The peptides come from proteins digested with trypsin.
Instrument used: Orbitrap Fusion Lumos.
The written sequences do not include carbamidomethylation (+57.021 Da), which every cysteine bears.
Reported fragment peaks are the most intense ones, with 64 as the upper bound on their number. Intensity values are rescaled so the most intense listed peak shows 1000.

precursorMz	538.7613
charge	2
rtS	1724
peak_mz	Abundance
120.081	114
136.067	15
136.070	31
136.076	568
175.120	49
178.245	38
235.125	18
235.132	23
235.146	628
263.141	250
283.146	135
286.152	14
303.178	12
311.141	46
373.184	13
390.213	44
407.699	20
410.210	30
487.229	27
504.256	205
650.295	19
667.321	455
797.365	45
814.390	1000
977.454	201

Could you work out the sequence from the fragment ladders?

Since the precursor at m/z 538.7613 has charge 2+, its neutral mass is 1075.508 Da.

y series | from C-terminus | start H2O + H+ (19.018):
y1 175.120: +156.102 = R
y2 303.178: +128.058 = Q
y3 390.213: +87.035 = S
y4 504.256: +114.043 = N
y5 667.321: +163.065 = Y
y6 814.390: +147.069 = F
y7 977.454: +163.064 = Y
What remains between the final y ion and the whole peptide (MH+)? 99.06 = V

We read the b series from the N-terminus, starting from a proton (1.007):
b2 263.141: +262.134 = tentatively V + Y, order unknown
b3 410.210: +147.069 = F

The matching sequence is VYFYNSQR, which has a calculated mass of 1075.509 Da.

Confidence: 99%
Annotation:
imm(F) 120.08
imm(Y) 136.08
y1+ 175.12
a2+ 235.15
b2+ 263.14
internal YF-CO 283.15
y2-NH3+ 286.15
y2+ 303.18
internal YF 311.14
y3-NH3+ 373.18
y3+ 390.21
y6++ 407.70
b3+ 410.21
y4-NH3+ 487.23
y4+ 504.26
y5-NH3+ 650.30
y5+ 667.32
y6-NH3+ 797.37
y6+ 814.39
y7+ 977.45